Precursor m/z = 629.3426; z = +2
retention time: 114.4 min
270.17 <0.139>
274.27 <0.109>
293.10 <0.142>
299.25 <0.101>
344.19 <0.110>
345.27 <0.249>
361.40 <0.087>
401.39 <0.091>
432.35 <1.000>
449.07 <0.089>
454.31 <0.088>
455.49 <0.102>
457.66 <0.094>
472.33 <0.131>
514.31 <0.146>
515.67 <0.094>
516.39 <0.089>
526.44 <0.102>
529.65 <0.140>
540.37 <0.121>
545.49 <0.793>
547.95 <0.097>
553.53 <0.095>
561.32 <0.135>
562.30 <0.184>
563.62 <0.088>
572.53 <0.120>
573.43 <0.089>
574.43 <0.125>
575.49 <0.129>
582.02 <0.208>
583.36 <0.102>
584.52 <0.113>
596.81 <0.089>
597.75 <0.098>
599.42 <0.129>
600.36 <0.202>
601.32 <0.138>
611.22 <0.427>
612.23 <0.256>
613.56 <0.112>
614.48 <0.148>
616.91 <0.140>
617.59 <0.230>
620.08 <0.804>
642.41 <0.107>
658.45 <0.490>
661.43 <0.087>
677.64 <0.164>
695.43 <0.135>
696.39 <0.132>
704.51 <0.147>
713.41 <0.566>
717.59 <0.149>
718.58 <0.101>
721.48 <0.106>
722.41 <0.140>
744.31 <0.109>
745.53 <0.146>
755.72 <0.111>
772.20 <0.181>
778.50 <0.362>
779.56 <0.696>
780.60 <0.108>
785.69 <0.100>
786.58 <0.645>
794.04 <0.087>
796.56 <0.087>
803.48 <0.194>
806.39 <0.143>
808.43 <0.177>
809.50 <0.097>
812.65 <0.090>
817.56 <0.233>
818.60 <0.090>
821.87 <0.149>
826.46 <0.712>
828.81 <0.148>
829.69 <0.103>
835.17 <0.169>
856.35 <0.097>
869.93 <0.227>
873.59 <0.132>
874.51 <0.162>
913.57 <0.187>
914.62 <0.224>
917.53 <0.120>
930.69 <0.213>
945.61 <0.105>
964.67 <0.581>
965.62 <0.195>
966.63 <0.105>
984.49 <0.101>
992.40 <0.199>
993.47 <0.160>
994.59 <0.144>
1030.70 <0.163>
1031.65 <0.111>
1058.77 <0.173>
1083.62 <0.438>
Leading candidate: DDLQQIISAVR, near certain
Theoretical neutral mass: 1256.6725 Da
Intensity explained: 36%
Bonds covered: 8 of 10
From protein: Nucleotide-binding protein BSU11020 (yitK, O06746)
Order not shown by the fragments: D1-L3
Peaks accounted for: y2 274.27 | b3 344.19 | y3 345.27 | y4 432.35 | b4-H2O 454.31 | b4 472.33 | y5 545.49 | b5 600.36 | precursor-H2O²⁺ 620.08 | y6 658.45 | b6-H2O 695.43 | b6 713.41 | y7 786.58 | b7 826.46 | b8 913.57 | y8 914.62 | b9 984.49 | b10 1083.62

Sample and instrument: The sample is from Bacillus subtilis subsp. subtilis str. 168. Recorded for this sample: strain: 168 trp+; material: cells; extract: trypsin digest; method: LTQ Orbitrap Elite, CID. Digestion was done with trypsin. The technique used to fragment the peptides was CID. The fragment scans are low resolution (about ±0.5 m/z).